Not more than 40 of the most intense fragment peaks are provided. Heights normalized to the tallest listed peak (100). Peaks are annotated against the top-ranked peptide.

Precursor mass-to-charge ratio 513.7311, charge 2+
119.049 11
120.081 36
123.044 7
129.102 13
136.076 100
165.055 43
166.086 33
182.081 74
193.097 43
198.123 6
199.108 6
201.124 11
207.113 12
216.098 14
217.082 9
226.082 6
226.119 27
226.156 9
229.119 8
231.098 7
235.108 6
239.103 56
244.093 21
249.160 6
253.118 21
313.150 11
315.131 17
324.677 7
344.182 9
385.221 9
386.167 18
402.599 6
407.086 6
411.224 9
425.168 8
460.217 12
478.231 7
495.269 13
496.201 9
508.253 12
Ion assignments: 166.086 [y1], 253.118 [y2], 478.231 [y4], 244.093 [b2], 315.131 [b3], 386.167 [b4], 235.108 [y2-H2O], 460.217 [y4-H2O], 226.082 [b2-H2O], 216.098 [a2], 313.150 [internal-PQS], 120.081 [immonium F], 136.076 [immonium Y]
Leading candidate: NEAAYPQSF
Confidence: 0.99
Elemental formula: C46H63N11O16; Monoisotopic mass: 1025.4454 Da; Mass error: +2.2 ppm; Matched intensity: 41%; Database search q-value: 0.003; Species: Homo sapiens; Observed mass: 1025.448 Da

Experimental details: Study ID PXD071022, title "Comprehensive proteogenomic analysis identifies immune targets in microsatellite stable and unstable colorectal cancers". The sample originates from Homo sapiens. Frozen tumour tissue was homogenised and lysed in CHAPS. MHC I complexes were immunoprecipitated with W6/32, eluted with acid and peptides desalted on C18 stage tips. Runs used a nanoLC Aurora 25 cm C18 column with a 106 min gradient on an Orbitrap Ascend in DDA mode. Experimental condition: material: primary tumor tissue (large intestine); clinical group: colorectal adenocarcinoma; extract: HLA class I peptides (W6/32 immunoprecipitation). There was no protease digestion in this experiment. Acquired on Orbitrap Ascend.